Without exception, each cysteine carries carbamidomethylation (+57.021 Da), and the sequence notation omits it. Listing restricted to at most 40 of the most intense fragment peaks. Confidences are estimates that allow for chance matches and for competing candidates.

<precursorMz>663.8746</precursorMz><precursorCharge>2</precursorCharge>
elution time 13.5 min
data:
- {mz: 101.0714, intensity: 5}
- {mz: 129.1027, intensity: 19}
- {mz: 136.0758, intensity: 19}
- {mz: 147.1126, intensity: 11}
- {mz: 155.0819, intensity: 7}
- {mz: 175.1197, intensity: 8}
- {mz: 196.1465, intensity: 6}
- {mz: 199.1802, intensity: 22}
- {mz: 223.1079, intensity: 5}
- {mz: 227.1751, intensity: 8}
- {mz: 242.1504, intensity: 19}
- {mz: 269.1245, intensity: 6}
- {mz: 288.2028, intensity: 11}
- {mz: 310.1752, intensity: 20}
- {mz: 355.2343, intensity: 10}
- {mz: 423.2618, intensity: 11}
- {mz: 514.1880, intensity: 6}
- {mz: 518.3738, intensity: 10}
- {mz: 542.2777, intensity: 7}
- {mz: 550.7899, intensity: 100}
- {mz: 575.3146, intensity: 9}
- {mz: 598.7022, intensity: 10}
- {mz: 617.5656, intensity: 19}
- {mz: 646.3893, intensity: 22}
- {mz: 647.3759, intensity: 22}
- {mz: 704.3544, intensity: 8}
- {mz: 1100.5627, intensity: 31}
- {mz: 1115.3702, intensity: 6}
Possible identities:
1) ILPGNKESAEIR, probable
Mods: none
Monoisotopic mass: 1325.7303 Da
Mass error: +3.3 ppm
Share of listed intensity explained: 50%
Bonds covered: 5 of 11
Protein: Collagen alpha-1(VII) chain (Col7a1, Q63870)
Organism: Mus musculus
Fragment matches:
550.7899  y10^2+
1100.5627  y10
199.1802  a2
288.2028  y2
575.3146  y5
227.1751  b2
175.1197  y1
704.3544  y6
155.0819  int PG
542.2777  y10-NH3^2+
269.1245  int PGN

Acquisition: The sample was sourced from Mus musculus. EVs isolated from conditioned media of GAN-KP cells; proteins analysed by LC-MS/MS on a Q Exactive and searched against SwissProt Mus musculus. Conditions of this sample: strain: GAN-KP gastric cancer cells; material: extracellular vesicles from conditioned medium. The proteins underwent trypsin digestion. Instrument | Q Exactive.